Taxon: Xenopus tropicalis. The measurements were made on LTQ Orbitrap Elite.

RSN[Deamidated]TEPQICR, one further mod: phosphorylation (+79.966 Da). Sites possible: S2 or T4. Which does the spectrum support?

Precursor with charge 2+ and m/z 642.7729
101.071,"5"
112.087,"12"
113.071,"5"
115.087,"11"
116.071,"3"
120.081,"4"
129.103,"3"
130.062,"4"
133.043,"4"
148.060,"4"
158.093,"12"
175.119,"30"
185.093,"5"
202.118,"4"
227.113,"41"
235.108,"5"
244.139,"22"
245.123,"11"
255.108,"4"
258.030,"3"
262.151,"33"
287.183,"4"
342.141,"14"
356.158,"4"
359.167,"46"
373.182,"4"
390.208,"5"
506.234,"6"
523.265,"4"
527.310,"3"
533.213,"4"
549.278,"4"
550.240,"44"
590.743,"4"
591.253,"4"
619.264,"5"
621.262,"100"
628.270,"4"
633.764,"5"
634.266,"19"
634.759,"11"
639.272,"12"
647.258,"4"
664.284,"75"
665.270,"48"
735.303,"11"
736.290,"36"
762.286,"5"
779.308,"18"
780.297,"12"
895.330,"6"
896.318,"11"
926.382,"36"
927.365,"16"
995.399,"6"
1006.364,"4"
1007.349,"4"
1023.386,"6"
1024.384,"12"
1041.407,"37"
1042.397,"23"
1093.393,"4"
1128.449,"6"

The modification must be on T4, not on S2, to fit b3 at 359.167, y7 at 926.382 and y8 at 1041.407. The site turns out to be T4: RSN[Deamidated]T[Phospho]EPQICR.

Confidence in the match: probable, 95%
Fragment matches: 101.071 Q immonium; 112.087 R-17 immonium; 158.093 y1-17; 175.119 y1; 227.113 b2-17; 244.139 b2; 342.141 b3-17; 359.167 b3; 373.182 y6^2; 633.764 p-18^2; 634.266 p-17^2; 634.759 p-17^2 13C; 926.382 y7; 1023.386 y8-18; 1024.384 y8-17; 1041.407 y8; 1042.397 y8 13C; 1093.393 b9-17; 1128.449 y9